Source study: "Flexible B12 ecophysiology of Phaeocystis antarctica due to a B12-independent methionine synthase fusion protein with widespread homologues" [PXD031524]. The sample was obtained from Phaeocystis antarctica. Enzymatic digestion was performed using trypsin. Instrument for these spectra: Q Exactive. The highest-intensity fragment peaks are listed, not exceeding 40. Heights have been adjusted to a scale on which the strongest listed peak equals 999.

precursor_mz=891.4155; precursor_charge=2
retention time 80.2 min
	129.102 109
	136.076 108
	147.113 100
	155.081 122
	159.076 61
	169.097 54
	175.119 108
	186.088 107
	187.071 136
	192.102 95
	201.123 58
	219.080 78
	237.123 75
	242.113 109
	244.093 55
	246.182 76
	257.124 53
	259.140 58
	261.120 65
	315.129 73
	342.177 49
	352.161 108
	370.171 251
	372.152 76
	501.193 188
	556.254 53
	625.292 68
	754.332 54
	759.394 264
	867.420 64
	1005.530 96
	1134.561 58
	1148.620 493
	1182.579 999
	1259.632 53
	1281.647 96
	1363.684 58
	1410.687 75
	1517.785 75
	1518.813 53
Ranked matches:
  DAGQEVPAFLEEASYR (90%)
Precursor mass error: -5.8 ppm
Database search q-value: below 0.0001
Protein: RNA helicase (PANT1444_LOCUS19038, A0A7S0I0N4)
Protein positions: 361-376
Annotated peaks: 136.076 = Y immonium; 159.076 = a2; 169.097 = int PA; 175.119 = y1; 186.088 = int GQ; 187.071 = b2; 244.093 = b3; 257.124 = int AGQ; 315.129 = int GQE; 372.152 = b4; 501.193 = b5; 625.292 = y5; 754.332 = y6; 867.420 = y7; 1182.579 = y10; 1281.647 = y11; 1410.687 = y12